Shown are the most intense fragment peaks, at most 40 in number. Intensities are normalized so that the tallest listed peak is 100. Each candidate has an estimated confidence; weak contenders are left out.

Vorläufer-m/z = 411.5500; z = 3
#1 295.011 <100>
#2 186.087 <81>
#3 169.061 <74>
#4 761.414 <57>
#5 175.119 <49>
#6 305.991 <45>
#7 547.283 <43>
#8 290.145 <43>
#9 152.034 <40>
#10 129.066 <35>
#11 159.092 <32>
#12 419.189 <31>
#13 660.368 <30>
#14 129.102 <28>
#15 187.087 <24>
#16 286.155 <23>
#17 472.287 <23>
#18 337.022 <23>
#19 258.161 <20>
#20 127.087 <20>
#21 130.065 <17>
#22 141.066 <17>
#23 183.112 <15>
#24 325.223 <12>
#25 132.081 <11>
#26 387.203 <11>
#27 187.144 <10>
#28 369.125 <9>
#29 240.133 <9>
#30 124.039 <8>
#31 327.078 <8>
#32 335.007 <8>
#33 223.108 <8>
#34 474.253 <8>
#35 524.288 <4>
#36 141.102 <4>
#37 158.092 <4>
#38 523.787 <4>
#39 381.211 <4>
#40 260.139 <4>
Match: GQVWTLKEDR at M+1
Match confidence: fairly confident, 90%
Intensity explained: 52%; Observed mass: 1231.628 Da (M+1 peak)
Fragment matches: y1 +R at 175.119; y2 +D at 290.145; y3 +E at 419.189; y4 +K at 547.283; y5 +L at 660.368; y6 +T at 761.414; y6++ at 381.211; y7++ +W at 474.253; y8++ +V at 523.787; b2 +GQ at 186.087; b2-NH3 at 169.061; a2 at 158.092; int VW-CO at 258.161; int VW at 286.155; int VWT at 387.203; imm(W) at 159.092; y8++ iso1 at 524.288

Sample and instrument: Sample organism: Homo sapiens. Frag. method: HCD.